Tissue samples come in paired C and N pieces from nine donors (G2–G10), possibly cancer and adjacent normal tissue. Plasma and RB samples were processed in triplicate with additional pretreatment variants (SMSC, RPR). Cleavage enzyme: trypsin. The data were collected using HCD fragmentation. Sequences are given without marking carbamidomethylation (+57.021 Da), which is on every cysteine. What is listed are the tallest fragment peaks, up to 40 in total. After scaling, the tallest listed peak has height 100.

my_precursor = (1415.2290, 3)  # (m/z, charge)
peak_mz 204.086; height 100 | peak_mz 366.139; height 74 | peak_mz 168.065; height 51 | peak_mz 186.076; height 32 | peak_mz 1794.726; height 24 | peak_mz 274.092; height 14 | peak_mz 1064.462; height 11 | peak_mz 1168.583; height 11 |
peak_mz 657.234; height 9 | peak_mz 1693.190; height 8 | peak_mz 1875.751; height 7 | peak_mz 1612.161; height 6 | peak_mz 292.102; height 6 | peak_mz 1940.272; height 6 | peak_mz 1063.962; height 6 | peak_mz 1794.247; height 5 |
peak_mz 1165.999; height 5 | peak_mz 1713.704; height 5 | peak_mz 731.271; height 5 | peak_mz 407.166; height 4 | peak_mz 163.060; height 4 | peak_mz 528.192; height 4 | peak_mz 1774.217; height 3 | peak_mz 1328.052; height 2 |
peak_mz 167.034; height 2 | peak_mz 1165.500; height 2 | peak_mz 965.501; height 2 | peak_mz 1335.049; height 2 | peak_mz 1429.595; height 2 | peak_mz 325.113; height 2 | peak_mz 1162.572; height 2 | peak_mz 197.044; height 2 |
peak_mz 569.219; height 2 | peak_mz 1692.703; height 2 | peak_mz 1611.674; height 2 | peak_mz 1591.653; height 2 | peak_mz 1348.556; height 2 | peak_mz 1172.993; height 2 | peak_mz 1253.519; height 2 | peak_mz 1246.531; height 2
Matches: not identified